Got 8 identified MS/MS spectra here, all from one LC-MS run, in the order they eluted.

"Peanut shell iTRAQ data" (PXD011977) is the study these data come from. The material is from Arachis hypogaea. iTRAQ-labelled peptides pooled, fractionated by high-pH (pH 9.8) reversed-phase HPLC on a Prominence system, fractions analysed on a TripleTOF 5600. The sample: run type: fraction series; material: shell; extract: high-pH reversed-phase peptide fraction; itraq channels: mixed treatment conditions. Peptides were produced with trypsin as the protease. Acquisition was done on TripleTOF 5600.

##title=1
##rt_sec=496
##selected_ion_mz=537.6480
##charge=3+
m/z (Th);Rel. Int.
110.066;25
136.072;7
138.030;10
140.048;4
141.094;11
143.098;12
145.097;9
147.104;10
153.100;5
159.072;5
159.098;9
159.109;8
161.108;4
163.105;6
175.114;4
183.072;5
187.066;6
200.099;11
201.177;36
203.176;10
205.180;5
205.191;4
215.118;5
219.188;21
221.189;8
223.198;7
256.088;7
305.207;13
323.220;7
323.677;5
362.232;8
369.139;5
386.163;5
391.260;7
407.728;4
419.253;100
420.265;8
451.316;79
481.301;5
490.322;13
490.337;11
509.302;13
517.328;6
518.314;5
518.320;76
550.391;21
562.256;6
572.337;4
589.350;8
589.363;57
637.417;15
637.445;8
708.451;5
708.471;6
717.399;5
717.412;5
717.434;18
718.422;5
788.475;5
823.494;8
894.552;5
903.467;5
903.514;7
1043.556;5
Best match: (+304.21)-NVAQADASVK(+304.21) (confident)
Monoisotopic mass: 1609.9249 Da | Error: -1.7 ppm | Backbone bonds with an ion: 9 of 9 | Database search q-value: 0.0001 | Precursor neutral mass: 1609.922 Da | Order taken from the database: none
Explained peaks: 419.253 b1, 451.316 y1, 518.320 b2, 589.363 b3, 550.391 y2, 637.417 y3, 490.322 a2, 823.494 y5, 391.260 a1, 903.467 b6, 1043.556 b8-18, 708.451 y4, 386.163 int(AQAD), 717.412 b4, 572.337 b3-17

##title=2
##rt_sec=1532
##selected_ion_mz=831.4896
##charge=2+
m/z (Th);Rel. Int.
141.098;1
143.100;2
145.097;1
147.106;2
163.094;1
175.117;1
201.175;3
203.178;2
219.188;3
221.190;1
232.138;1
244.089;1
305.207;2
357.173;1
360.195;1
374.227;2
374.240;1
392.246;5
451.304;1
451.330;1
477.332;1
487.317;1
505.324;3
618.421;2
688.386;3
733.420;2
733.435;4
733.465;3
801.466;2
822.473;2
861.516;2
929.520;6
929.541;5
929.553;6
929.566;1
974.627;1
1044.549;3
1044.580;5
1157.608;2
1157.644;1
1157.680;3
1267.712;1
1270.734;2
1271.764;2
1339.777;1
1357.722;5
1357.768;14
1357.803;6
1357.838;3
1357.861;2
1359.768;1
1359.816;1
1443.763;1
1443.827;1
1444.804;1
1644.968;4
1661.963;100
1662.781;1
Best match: (+304.21)-SLIDQISLQQGR (confident)
Monoisotopic mass: 1660.9415 Da | Error: +13.9 ppm | Backbone bonds with an ion: 9 of 11 | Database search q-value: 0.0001 | Precursor neutral mass: 1660.965 Da | Order taken from the database: S7-Q9
Explained peaks: 1661.963 precursor, 929.520 y8, 1044.580 b7-17, 392.246 b1, 733.435 b4, 688.386 y6, 1044.549 y9, 505.324 b2, 1157.680 b8-17, 1270.734 y11, 618.421 b3, 822.473 precursor-18^2+, 801.466 y7, 477.332 a2, 1157.644 y10, 360.195 y3, 487.317 b2-18, 175.117 y1, 232.138 y2

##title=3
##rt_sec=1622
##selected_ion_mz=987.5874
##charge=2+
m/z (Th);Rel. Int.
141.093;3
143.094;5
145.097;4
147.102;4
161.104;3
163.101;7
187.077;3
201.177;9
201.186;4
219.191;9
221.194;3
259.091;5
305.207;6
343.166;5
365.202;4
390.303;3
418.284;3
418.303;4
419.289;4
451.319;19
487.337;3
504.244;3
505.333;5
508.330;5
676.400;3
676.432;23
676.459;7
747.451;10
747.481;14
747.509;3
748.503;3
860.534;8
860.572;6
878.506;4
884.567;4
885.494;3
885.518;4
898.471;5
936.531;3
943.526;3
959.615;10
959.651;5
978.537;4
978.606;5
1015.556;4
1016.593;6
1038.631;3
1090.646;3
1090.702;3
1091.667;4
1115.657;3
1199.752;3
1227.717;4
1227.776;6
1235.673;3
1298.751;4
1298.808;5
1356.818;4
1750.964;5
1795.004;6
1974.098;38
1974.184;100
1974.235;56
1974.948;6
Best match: (+304.21)-LSIEIVMHAPAGK(+304.21) (confident)
Monoisotopic mass: 1973.1593 Da | Error: +0.5 ppm | Backbone bonds with an ion: 10 of 12 | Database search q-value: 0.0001 | Protein match: Bet v I/Major latex protein domain-containing protein (Ahy_A08g040489, A0A445BZQ8) | Precursor neutral mass: 1973.160 Da | Order taken from the database: I3-E4, P10-A11
Explained peaks: 1974.184 precursor, 676.432 y4, 451.319 y1, 747.481 y5, 747.451 b4, 959.615 b6, 860.534 b5, 505.333 b2, 508.330 y2, 1298.751 b9, 1227.717 b8, 418.303 b1, 1015.556 y7, 1090.646 b7, 390.303 a1

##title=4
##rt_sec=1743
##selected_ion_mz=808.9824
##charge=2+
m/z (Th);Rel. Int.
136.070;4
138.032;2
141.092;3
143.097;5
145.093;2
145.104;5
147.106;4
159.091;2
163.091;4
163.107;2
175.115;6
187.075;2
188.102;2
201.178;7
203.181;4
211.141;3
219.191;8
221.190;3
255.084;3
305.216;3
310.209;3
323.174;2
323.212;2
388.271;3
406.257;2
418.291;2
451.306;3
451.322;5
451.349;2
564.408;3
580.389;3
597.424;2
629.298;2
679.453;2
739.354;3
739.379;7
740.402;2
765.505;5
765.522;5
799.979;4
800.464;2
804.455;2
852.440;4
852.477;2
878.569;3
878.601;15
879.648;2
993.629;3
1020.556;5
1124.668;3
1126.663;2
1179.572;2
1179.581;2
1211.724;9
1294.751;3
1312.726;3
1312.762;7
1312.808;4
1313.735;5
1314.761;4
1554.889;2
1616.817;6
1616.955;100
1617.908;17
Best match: (+304.21)-TSMDLPAPIVIR (fairly confident)
Monoisotopic mass: 1615.9274 Da | Error: +14.1 ppm | Backbone bonds with an ion: 5 of 11 | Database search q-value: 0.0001 | Precursor neutral mass: 1615.950 Da | Order taken from the database: P6-R12
Explained peaks: 765.505 y7, 852.440 b5, 799.979 precursor-18^2+, 878.569 y8, 993.629 y9, 739.354 b4, 580.389 y5-17, 1124.668 y10, 406.257 b1, 800.464 precursor-17^2+

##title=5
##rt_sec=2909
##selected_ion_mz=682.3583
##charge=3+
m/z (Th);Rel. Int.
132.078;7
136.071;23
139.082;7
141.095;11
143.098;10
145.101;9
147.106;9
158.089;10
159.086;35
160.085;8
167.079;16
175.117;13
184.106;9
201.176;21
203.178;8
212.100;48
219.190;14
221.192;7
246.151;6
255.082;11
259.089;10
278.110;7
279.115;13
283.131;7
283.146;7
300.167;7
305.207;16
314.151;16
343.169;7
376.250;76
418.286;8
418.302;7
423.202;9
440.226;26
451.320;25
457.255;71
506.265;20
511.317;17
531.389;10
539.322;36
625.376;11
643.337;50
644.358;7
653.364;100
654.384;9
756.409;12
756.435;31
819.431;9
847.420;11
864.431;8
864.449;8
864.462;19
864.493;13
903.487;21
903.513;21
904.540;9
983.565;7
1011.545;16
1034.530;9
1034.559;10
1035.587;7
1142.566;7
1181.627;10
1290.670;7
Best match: (+304.21)-AYNPNFMFLWPNAR (confident)
Monoisotopic mass: 2044.0296 Da | Error: +11.5 ppm | Backbone bonds with an ion: 10 of 13 | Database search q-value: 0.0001 | Protein match: methylcrotonoyl-CoA carboxylase (Ahy_B10g103347, A0A444X3D6) | Precursor neutral mass: 2044.053 Da | Order taken from the database: P4-N5, P11-A13
Explained peaks: 653.364 b3, 376.250 b1, 457.255 y4, 643.337 y5, 539.322 b2, 440.226 y4-17, 903.487 y7, 511.317 a2, 175.117 y1, 756.409 y6, 847.420 b5-17, 158.089 y1-17, 1034.530 y8, 864.449 b5, 343.169 y3-17, 1142.566 b7

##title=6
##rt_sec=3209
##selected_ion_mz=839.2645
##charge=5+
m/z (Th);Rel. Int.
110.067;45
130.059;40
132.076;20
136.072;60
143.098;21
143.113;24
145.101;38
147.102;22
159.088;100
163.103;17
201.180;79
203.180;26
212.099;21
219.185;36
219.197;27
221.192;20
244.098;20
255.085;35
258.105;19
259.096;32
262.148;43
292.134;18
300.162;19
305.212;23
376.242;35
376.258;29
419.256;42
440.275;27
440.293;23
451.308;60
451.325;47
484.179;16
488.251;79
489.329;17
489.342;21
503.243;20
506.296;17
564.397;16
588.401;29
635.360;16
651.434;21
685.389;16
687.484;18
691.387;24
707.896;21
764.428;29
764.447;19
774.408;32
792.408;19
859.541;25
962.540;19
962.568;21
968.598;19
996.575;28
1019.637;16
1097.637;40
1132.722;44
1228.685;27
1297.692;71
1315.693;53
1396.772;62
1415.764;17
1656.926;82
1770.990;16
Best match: (+304.21)-AIVVGDHTMSVLEIWGAEYQEQDAILVK(+304.21)PESR (fairly confident)
Monoisotopic mass: 4191.2136 Da | Error: +17.3 ppm | Backbone bonds with an ion: 13 of 31 | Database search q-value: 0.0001 | Precursor neutral mass: 4191.286 Da | Order taken from the database: G5-H7, I14-K28, P29-E30, S31-R32
Explained peaks: 1656.926 b13, 488.251 y4, 1297.692 b10-18, 1396.772 b11-18, 1315.693 b10, 262.148 y2, 1097.637 b8, 376.242 b1, 764.428 b12^2+, 588.401 b3, 996.575 b7, 1228.685 b9, 305.212 tag ion, 707.896 b11^2+, 687.484 b4, 489.329 b2

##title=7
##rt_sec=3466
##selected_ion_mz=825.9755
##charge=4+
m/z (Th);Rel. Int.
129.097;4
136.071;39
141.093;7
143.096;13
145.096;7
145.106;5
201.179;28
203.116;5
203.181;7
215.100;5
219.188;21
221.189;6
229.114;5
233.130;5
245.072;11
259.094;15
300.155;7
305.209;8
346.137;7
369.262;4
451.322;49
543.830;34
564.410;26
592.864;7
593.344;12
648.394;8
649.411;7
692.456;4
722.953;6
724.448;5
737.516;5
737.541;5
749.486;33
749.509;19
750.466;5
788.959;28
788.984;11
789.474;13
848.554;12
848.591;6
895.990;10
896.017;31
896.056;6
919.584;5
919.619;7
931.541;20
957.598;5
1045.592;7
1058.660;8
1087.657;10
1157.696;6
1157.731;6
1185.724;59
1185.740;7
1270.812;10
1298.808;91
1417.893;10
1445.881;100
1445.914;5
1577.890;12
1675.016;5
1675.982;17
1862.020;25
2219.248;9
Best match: (+304.21)-K(+304.21)GYEVLFMVDAIDEYAVGQLK(+304.21) (confident)
Monoisotopic mass: 3299.8244 Da | Error: +14.7 ppm | Backbone bonds with an ion: 17 of 20 | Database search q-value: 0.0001 | Precursor neutral mass: 3299.873 Da | Order taken from the database: G2-Y3, I12-D13, E14-Y15
Explained peaks: 1445.881 b7, 1298.808 b6, 1185.724 b5, 451.322 y1, 543.830 b4^2+, 749.486 y4, 788.959 b8^2+, 564.410 y2, 1862.020 b11, 931.541 b11^2+, 1675.982 b9, 848.554 y5, 895.990 b10^2+, 1270.812 a6, 300.155 int(DAI), 1045.592 b13^2+, 919.584 y6, 737.516 b1, 957.598 b3, 369.262 b1^2+, 692.456 y3

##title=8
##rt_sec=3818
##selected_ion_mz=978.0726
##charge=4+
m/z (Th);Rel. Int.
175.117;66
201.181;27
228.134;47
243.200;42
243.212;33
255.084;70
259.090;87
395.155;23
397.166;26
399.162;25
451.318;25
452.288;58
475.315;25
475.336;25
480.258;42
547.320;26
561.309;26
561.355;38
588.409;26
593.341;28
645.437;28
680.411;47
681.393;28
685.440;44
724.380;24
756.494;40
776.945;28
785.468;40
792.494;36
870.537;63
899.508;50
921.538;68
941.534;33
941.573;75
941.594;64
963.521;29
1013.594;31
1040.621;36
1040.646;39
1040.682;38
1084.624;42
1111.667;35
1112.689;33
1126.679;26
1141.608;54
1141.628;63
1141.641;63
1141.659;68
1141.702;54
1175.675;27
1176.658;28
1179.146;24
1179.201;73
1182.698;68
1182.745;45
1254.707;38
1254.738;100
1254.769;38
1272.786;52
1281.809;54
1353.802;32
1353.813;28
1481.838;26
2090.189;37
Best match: (+304.21)-GLLGFEYGIVQAPLGPDISGPELVAAVANAGGLGLLR (fairly confident)
Monoisotopic mass: 3908.1718 Da | Error: +22.9 ppm | Backbone bonds with an ion: 16 of 36 | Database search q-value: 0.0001 | Precursor neutral mass: 3908.261 Da | Order taken from the database: G1-L2, Y7-G8, V10-Q11, P13-G15, P16-V24, A28-A30, G31-L36
Explained peaks: 921.538 b6, 1182.698 y13, 175.117 y1, 1141.628 b8, 228.134 int(GGL), 685.440 y7, 1254.707 b9, 2090.189 y22, 792.494 b5, 1040.621 y11, 1111.667 y12, 941.534 y10, 645.437 b4, 588.409 b3, 1481.838 b11, 475.315 b2, 1179.146 y25^2+